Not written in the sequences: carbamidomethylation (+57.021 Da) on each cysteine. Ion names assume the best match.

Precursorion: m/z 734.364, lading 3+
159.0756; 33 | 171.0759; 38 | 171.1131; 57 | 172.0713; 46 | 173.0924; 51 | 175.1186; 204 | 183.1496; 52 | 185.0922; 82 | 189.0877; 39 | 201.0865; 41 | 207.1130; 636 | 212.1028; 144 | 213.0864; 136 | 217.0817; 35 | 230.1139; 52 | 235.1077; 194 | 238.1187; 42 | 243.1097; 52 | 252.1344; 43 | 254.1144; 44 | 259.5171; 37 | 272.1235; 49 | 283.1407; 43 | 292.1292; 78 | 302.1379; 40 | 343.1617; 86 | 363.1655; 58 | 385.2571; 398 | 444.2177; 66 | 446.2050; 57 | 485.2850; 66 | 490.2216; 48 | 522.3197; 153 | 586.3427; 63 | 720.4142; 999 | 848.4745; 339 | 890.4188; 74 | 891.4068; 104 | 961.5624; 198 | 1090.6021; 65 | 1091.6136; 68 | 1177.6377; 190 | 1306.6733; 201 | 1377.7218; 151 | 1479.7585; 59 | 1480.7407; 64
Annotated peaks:
y1: 175.1186
y3: 385.2571
y4: 522.3197
y6: 720.4142
y7: 848.4745
y8: 961.5624
y9: 1090.6021
y10: 1177.6377
y11: 1306.6733
y12: 1377.7218
b2: 235.1077
b3: 363.1655
b4-H2O: 446.2050
a2: 207.1130
internal AS: 159.0756
internal ST-H2O: 171.0759
internal TA: 173.0924
internal ST: 189.0877
internal AE: 201.0865
internal QT-H2O: 212.1028
internal ES: 217.0817
internal QT: 230.1139
internal YQ: 292.1292
y9 isotope: 1091.6136
Putative IDs: {"AYQTASTTAESELQPTHPIR": "very strong, 99%"}
Elemental formula: C94H149N27O34
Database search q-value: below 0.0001
Source protein: 14-3-3 protein SGF14p (SGF14P, Q9M5K7)
Precursor neutral mass: 2200.070 Da

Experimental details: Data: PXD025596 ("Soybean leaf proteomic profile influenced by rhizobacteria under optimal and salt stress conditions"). Taxonomy: Glycine max. The sample: material: leaf; setting: growth chamber, vermiculite; time: 28 days after planting. Protease: trypsin. Run on Q Exactive HF.